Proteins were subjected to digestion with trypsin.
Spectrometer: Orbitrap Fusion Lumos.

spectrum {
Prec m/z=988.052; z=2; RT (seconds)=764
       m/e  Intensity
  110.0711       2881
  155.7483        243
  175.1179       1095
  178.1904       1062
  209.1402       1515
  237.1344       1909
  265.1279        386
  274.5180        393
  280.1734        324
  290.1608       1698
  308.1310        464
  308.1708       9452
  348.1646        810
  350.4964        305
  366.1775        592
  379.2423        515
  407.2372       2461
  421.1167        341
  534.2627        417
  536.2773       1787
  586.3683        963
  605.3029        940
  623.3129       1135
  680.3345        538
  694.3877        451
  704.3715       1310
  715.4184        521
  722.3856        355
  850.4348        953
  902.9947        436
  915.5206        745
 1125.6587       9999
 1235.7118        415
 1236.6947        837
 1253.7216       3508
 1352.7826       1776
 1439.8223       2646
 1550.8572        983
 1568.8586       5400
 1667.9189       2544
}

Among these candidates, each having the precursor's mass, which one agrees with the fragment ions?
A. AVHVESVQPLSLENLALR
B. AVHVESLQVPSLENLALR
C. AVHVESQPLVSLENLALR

Option A. Match counts for b and y ions: 17 for A, 13 for B and 13 for C.

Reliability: 0.99
Peak identities:
y1: 175.1179
y5: 586.3683
y6: 715.4184
y8: 915.5206
y10: 1125.6587
y11: 1253.7216
y12: 1352.7826
y13: 1439.8223
y14: 1568.8586
y15: 1667.9189
y16^2: 902.9947
b3: 308.1708
b4: 407.2372
b5: 536.2773
b6: 623.3129
b7: 722.3856
b8: 850.4348
y11-H2O: 1235.7118
y11-NH3: 1236.6947
y14-H2O: 1550.8572
b3-H2O: 290.1608
b6-H2O: 605.3029
b7-H2O: 704.3715
a3: 280.1734
a4: 379.2423
a7: 694.3877
int(VH-CO): 209.1402
int(VH): 237.1344
int(HVE-H2O): 348.1646
int(HVE): 366.1775
imm. H: 110.0711